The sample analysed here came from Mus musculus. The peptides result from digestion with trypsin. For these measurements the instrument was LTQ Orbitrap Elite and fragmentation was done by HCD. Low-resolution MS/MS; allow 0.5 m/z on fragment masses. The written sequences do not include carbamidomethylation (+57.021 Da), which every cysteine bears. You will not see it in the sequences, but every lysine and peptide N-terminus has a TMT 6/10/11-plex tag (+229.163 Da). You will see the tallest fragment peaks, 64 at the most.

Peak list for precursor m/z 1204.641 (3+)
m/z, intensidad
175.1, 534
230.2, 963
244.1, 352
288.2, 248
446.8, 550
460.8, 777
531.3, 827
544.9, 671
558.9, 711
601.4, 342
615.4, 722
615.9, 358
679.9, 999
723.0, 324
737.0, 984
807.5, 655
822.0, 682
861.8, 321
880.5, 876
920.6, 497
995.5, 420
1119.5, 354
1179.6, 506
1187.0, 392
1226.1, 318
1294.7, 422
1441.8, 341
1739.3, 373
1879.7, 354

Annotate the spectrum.
ion	m/z
y1 +R	175.1
y2 +I	288.2
y4 +NE	531.3
y7 +FSD	880.5
y8 +D	995.5
y10 +AI	1179.6
y11 +D	1294.7
y12 +F	1441.8
b3 +GYK	807.5
b4 +I	920.6
b4++	460.8
b6++ +PV	558.9
b7++ +I	615.4
b8++ +E	679.9
b9++ +N	737.0
b11++ +LG	822.0

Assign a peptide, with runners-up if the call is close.
#1 GYKIPVIENLGATLDQFDAIDFSDNEIR: 99%

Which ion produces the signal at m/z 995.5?
The annotation at m/z 995.5 is y8, which stands for the last 8 residues (DFSDNEIR), charge 1+.

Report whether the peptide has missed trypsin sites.
Missed after K3; count 1.